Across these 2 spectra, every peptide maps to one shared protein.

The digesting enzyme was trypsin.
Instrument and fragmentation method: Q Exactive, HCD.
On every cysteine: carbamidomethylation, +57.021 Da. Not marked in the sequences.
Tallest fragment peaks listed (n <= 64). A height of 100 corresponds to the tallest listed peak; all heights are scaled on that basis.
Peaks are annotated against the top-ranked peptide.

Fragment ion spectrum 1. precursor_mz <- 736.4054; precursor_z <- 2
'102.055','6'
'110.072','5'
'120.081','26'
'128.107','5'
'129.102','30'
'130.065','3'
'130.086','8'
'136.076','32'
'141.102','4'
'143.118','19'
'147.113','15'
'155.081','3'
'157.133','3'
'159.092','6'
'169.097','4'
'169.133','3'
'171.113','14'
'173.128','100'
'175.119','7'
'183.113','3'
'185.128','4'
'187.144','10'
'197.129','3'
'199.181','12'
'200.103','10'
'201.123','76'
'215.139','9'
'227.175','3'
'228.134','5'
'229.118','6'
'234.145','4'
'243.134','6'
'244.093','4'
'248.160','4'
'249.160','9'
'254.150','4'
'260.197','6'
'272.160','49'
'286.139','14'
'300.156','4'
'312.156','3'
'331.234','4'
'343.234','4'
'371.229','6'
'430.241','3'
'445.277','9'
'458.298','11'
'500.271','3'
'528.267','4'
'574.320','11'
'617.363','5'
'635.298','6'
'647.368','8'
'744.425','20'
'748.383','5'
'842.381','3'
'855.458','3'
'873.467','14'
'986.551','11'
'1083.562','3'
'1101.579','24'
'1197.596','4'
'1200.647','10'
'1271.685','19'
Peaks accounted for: 102.055 [imm(E)], 129.102 [y1-H2O], 130.086 [y1-NH3], 143.118 [VA-CO internal], 147.113 [y1], 157.133 [AL-CO internal], 171.113 [VA internal], 173.128 [a2], 183.113 [b2-H2O], 185.128 [AL internal], 201.123 [b2], 215.139 [LE-CO internal], 229.118 [N[+0.9840]L internal], 243.134 [LE internal], 244.093 [EN internal], 254.150 [b3-H2O], 260.197 [y2], 272.160 [b3], 286.139 [AVN[+0.9840] internal], 300.156 [LEG internal], 331.234 [y3], 343.234 [a4], 371.229 [b4], 445.277 [y4], 574.320 [y5], 744.425 [y7], 855.458 [y8-H2O], 873.467 [y8], 986.551 [y9], 1083.562 [y10-H2O], 1101.579 [y10], 1200.647 [y11], 1271.685 [y12]
Possible peptides:
1. TVAVN[+0.9840]LEGIENALK, very strong

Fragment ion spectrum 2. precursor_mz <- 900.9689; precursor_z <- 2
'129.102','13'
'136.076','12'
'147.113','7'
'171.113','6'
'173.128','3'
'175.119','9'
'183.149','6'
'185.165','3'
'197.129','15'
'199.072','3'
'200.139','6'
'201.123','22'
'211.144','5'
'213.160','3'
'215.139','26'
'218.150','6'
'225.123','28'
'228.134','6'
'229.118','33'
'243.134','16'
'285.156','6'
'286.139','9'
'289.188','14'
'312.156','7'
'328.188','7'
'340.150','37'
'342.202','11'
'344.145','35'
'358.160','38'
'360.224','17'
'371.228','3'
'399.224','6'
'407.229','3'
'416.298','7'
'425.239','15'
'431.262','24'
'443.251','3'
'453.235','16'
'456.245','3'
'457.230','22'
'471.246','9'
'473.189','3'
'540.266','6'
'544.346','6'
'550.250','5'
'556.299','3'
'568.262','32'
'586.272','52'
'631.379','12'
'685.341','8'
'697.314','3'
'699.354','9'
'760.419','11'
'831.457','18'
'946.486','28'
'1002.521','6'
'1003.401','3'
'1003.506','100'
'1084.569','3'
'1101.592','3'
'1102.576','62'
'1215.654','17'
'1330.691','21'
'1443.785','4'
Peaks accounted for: 129.102 [y1-H2O], 147.113 [y1], 185.165 [IV-CO internal], 200.139 [y2-H2O], 201.123 [y2-NH3], 213.160 [IV internal], 215.139 [a2], 218.150 [y2], 225.123 [b2-H2O], 229.118 [LD internal], 243.134 [b2], 285.156 [AAAA internal], 289.188 [y3], 328.188 [DIV internal], 340.150 [b3-H2O], 342.202 [LDL internal], 344.145 [DLD internal], 358.160 [b3], 360.224 [y4], 407.229 [y9-H2O++], 431.262 [y5], 443.251 [a4], 453.235 [b4-H2O], 457.230 [LDLD internal], 471.246 [b4], 544.346 [y6], 568.262 [b5-H2O], 586.272 [b5], 631.379 [y7], 699.354 [b6], 760.419 [y8], 831.457 [y9], 946.486 [y10], 1003.506 [y11], 1084.569 [y12-H2O], 1102.576 [y12], 1215.654 [y13], 1330.691 [y14]
Possible peptides:
1. ELDLDIVGN[+0.9840]AESIAAAAK, very strong

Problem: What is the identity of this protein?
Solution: Methyl-coenzyme M reductase I subunit beta (mcrB, O27236, Methanothermobacter thermautotrophicus).

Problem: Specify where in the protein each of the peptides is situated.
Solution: TVAVNLEGIENALK (45-58), ELDLDIVGNAESIAAAAK (73-90).

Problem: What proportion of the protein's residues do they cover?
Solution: That is 32 of 443 residues, so 7%.